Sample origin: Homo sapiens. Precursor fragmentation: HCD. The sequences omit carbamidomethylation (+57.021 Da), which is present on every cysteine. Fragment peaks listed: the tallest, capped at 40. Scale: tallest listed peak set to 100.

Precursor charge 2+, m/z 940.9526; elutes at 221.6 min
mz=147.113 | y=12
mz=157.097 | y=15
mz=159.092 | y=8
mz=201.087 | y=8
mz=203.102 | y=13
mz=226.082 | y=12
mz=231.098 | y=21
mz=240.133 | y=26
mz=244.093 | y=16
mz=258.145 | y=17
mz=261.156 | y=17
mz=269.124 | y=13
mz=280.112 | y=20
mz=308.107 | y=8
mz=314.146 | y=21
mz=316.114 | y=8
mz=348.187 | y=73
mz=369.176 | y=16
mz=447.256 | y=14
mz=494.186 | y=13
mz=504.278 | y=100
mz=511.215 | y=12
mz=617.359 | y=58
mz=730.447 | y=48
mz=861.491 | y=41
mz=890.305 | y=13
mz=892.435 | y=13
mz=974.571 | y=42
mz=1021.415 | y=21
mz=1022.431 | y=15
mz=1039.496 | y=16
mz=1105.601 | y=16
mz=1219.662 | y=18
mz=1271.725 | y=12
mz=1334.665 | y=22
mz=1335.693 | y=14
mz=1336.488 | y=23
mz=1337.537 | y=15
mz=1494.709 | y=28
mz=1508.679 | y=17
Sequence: GVTECDNMLMLLGVSNK
Est. probability: 0.99
Other contenders: none in contention
PTMs: only the fixed ones
Elemental formula: C77H133N21O27S3
Explained intensity: 65%
Bonds covered: 14 of 16
Protein match: Selenide, water dikinase 1 (SEPHS1, P49903)
Residues: 115-131
Organism: Homo sapiens
Labelled peaks:
mz=147.113 | y=12 | label=y1
mz=157.097 | y=15 | label=b2
mz=159.092 | y=8 | label=unassigned
mz=201.087 | y=8 | label=unassigned
mz=203.102 | y=13 | label=int TE-CO
mz=226.082 | y=12 | label=unassigned
mz=231.098 | y=21 | label=int TE
mz=240.133 | y=26 | label=b3-H2O
mz=244.093 | y=16 | label=unassigned
mz=258.145 | y=17 | label=b3
mz=261.156 | y=17 | label=y2
mz=269.124 | y=13 | label=unassigned
mz=280.112 | y=20 | label=unassigned
mz=308.107 | y=8 | label=unassigned
mz=314.146 | y=21 | label=unassigned
mz=316.114 | y=8 | label=unassigned
mz=348.187 | y=73 | label=y3
mz=369.176 | y=16 | label=b4-H2O
mz=447.256 | y=14 | label=y4
mz=494.186 | y=13 | label=unassigned
mz=504.278 | y=100 | label=y5
mz=511.215 | y=12 | label=unassigned
mz=617.359 | y=58 | label=y6
mz=730.447 | y=48 | label=y7
mz=861.491 | y=41 | label=y8
mz=890.305 | y=13 | label=b8-NH3
mz=892.435 | y=13 | label=unassigned
mz=974.571 | y=42 | label=y9
mz=1021.415 | y=21 | label=unassigned
mz=1022.431 | y=15 | label=unassigned
mz=1039.496 | y=16 | label=unassigned
mz=1105.601 | y=16 | label=y10
mz=1219.662 | y=18 | label=y11
mz=1271.725 | y=12 | label=unassigned
mz=1334.665 | y=22 | label=unassigned
mz=1335.693 | y=14 | label=unassigned
mz=1336.488 | y=23 | label=unassigned
mz=1337.537 | y=15 | label=unassigned
mz=1494.709 | y=28 | label=y13
mz=1508.679 | y=17 | label=unassigned